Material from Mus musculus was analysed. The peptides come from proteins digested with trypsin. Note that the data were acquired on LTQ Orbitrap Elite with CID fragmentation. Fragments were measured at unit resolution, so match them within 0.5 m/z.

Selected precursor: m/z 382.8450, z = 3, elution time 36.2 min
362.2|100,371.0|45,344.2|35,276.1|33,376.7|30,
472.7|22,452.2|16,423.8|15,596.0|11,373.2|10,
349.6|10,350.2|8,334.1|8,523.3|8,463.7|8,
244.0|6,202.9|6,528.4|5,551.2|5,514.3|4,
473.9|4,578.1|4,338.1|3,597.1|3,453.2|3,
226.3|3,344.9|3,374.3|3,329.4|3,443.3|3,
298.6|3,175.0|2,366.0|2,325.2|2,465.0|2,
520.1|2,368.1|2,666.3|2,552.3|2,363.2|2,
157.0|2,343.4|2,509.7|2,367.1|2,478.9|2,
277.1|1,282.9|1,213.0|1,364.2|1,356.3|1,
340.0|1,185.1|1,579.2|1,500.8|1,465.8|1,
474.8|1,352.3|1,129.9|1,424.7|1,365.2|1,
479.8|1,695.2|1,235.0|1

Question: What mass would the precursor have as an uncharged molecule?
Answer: 1145.513 Da, from (m/z − 1.00728) × 3.

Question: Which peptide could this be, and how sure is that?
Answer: TTT[+79.9663]PDVAHPK
Match confidence: 99%

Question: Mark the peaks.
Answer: 244.0 y2+; 452.2 y4+; 551.2 y5+; 276.1 y5++; 472.7 y8++; 523.3 y9++; 202.9 b2+; 596.0 b5+; 298.6 b5++; 373.2 y7-H2O++; 423.8 y8-H3PO4++; 366.0 b3-H2O+; 578.1 b5-H2O+; 175.0 a2+; 376.7 parent-H2O+++; 453.2 y4+ M+1; 552.3 y5+ M+1; 579.2 b5-H2O+ M+1

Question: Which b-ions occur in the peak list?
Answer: b2 and b5.